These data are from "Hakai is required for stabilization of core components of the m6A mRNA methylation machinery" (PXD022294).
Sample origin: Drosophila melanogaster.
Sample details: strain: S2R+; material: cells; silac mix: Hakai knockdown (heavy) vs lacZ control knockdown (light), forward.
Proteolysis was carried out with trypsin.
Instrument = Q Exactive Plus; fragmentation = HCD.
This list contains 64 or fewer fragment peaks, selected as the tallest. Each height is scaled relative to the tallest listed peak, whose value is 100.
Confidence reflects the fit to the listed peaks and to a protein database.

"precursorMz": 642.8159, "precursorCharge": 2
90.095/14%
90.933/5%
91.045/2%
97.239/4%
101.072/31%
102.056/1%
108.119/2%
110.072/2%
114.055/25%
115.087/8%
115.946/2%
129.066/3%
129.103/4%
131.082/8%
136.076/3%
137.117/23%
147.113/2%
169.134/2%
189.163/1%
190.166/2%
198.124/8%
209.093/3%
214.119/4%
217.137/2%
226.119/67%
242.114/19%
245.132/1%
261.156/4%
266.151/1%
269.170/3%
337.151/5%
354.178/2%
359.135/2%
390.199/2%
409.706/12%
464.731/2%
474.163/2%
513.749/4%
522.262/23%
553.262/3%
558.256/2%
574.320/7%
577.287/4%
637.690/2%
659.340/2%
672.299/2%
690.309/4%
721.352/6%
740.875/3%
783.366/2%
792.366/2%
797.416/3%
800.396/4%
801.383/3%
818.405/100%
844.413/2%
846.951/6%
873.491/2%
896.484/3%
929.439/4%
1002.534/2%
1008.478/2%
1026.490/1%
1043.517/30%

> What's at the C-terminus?
Lysine, i.e. K.

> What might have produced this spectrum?
[Acetyl]-AQPQPPAYENK [almost certain]

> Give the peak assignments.
101.072  imm. Q
102.056  imm. E
114.055  b1
129.103  y1-H2O
136.076  imm. Y
147.113  y1
198.124  internal-QP-CO
214.119  a2
226.119  internal-QP
242.114  b2
261.156  y2
266.151  internal-PPA
354.178  internal-QPQ
390.199  y3
409.706  y7++
464.731  y8-H2O++
513.749  y9-NH3++
522.262  y9++
553.262  y4
558.256  internal-PPAYE
577.287  y10-H2O++
672.299  internal-PPAYEN
721.352  y6
800.396  y7-H2O
801.383  y7-NH3
818.405  y7
929.439  y8-NH3
1026.490  y9-NH3
1043.517  y9

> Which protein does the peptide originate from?
Actin-interacting protein 1 (flr, Q9VU68), residues 2 to 12.